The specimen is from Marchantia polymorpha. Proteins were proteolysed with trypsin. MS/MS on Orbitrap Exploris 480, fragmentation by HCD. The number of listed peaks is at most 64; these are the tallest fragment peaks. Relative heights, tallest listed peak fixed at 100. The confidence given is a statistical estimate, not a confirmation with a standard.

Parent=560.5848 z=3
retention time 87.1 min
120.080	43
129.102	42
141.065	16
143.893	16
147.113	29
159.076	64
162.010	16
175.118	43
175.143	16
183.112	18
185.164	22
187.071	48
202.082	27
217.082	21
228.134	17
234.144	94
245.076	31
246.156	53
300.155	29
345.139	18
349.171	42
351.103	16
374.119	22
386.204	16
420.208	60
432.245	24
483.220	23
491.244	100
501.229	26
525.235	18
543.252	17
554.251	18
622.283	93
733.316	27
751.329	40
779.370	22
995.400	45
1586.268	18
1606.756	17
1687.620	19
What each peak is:
129.102	y1-H2O
147.113	y1
159.076	a2
187.071	b2
202.082	int(NS)
217.082	int(DE-CO)
228.134	int(LN)
234.144	y2
245.076	int(DE)
300.155	b3
345.139	int(AADS)
349.171	y3
374.119	int(DEE)
386.204	int(ALNS)
420.208	y4
483.220	b5-H2O
491.244	y5
501.229	b5
554.251	b6-H2O
622.283	y6
733.316	y7-H2O
751.329	y7
995.400	y9
Peptide: DALNSAIDEEMAADSK
Estimated confidence: 99%
Next best: none
Formula: C67H110N18O30S
Error: -1.8 ppm
Intensity explained: 70%
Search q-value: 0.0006